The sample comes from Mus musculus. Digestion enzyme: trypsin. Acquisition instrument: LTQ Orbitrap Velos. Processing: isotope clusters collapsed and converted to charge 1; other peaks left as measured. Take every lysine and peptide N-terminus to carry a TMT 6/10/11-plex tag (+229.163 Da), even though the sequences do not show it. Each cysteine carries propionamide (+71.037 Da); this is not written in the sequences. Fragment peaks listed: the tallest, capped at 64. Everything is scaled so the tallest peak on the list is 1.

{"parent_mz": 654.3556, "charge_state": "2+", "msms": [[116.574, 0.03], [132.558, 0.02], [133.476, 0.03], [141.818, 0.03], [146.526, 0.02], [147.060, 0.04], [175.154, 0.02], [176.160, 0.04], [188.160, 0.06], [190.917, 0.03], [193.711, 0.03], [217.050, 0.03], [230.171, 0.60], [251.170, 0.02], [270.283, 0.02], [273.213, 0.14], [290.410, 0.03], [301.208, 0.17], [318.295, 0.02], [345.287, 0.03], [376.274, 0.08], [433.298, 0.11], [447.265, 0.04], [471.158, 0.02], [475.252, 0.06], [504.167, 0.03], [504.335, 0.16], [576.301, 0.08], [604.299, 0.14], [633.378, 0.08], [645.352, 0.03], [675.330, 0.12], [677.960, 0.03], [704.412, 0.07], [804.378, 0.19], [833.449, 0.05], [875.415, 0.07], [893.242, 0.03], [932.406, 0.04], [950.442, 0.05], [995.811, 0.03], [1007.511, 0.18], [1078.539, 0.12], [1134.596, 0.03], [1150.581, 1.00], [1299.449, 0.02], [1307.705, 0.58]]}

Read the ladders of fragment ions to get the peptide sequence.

The precursor m/z of 654.3556 at charge 2+ translates to a neutral mass of 1306.697 Da.

y series from the C-terminal end, starting value H2O + H+ (19.018):
y1 376.274: +357.256 = K(+229.16)
y2 433.298: +57.024 = G
y3 504.335: +71.037 = A
y4 633.378: +129.043 = E
y5 704.412: +71.034 = A
y6 833.449: +129.037 = E
y7 1007.511: +174.062 = C(+71.04)
Beyond the last y ion, up to the whole peptide (MH+): 300.19 = A with the terminal +229.16

b ions, from the N-terminus, starting at a proton (1.007):
b1 301.208: +300.201 = A with the terminal +229.16
b2 475.252: +174.044 = C(+71.04)
b3 604.299: +129.047 = E
b4 675.330: +71.031 = A
b5 804.378: +129.048 = E
b6 875.415: +71.037 = A
Subtract the last b ion from the whole peptide (MH+, less water): 414.28 = a gap, perhaps G + K(+229.16)

The spectrum matches ACEAEAGK, whose calculated mass is 1306.696 Da.

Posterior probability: 0.99
Fragment ions:
cleaved tag: 230.17
a1: 273.21
b1: 301.21
y1: 376.27
y2: 433.30
a2: 447.27
b2: 475.25
y3: 504.34
a3: 576.30
b3: 604.30
y4: 633.38
p-H2O 2+: 645.35
b4: 675.33
y5: 704.41
b5: 804.38
y6: 833.45
b6: 875.42
y7: 1007.51
p: 1307.71